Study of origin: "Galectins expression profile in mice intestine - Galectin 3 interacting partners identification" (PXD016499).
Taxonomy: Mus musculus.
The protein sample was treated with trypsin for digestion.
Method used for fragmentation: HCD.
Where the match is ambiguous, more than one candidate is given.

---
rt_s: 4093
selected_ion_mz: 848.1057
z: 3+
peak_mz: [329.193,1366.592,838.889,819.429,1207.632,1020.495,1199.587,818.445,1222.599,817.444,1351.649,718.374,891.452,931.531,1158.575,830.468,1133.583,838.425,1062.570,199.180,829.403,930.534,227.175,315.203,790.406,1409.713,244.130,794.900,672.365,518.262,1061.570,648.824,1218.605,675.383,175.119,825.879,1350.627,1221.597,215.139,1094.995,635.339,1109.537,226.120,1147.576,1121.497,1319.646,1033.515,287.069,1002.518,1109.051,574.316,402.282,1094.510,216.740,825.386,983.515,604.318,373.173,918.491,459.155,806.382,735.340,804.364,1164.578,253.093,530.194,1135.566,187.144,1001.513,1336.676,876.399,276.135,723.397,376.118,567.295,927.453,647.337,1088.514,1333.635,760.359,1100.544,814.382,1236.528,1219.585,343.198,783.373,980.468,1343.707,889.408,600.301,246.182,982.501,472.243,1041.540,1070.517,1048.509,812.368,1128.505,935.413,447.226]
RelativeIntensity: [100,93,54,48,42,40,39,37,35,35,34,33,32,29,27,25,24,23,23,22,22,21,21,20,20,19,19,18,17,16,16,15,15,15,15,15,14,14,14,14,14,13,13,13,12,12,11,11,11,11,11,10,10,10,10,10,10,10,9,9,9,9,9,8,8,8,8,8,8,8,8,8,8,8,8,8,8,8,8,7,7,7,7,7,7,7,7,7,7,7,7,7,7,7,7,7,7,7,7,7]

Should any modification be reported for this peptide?
No modifications to list.

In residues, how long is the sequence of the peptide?
The peptide has 23 residues.

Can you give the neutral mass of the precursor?
2541.295 Da, the result of (m/z minus 1.00728) times 3.

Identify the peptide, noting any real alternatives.
  LLVDDDRGVSEPLLETDTGDKVR (0.99)

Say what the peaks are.
175.119 [y1], 402.282 [y3], 675.383 [y6], 790.406 [y7], 891.452 [y8], 1020.495 [y9], 1133.583 [y10], 567.295 [y10 2+], 1343.707 [y12], 672.365 [y12 2+], 1109.051 [y20 2+], 1158.575 [y21 2+], 227.175 [b2], 983.515 [b9], 1199.587 [b11], 600.301 [b11 2+], 648.824 [b12 2+], 1409.713 [b13], 329.193 [y6-H2O 2+], 199.180 [a2], 373.173 [int(GVSE)]
Likely interfering peptide: VSGVEC[Carbamidomethyl]MIVANDATVK (2+), giving 244.130 [b3], 246.182 [y2], 343.198 [b4], 472.243 [b5], 647.337 [y6], 718.374 [y7], 817.444 [y8], 876.399 [b8], 1061.570 [y10], 1221.597 [y11]